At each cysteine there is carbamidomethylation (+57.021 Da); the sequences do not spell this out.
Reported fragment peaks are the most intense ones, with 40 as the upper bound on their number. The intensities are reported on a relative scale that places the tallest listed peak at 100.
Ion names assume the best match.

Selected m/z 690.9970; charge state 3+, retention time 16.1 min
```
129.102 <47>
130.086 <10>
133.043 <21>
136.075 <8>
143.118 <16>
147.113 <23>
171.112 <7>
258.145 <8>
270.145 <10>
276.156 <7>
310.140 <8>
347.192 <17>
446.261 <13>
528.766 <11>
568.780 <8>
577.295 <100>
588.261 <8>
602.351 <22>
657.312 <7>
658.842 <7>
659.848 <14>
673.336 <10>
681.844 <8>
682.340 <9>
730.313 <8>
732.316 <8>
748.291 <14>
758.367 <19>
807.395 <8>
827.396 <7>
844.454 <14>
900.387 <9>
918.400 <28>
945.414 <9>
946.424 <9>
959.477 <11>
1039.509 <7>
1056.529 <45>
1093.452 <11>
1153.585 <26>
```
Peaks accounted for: y1 +K (147.113), y2 +E (276.156), y3 +A (347.192), y4 +V (446.261), y6 +GV (602.351), y8 +NQ (844.454), y9 +D (959.477), y10 +P (1056.529), y10^2 (528.766), y11 +P (1153.585), y11^2 (577.295), y12^2 +C (657.312), b2 +GL (171.112), b7 (758.367), b8 +C (918.400), y1-H2O (129.102), y1-NH3 (130.086), y2-H2O (258.145), y10-NH3 (1039.509), y11-NH3^2 (568.780), b8-H2O (900.387), a2 (143.118), int. PPD (310.140), C(cam) immonium (133.043)
Possible sequences:
#1 GLKDQTDCPPDNQGVVAEK (prob. 0.99)
Modified residues: only the fixed ones
Calculated mass: 2069.9688 Da

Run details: Proteins were proteolysed with trypsin. The method of fragmentation was HCD.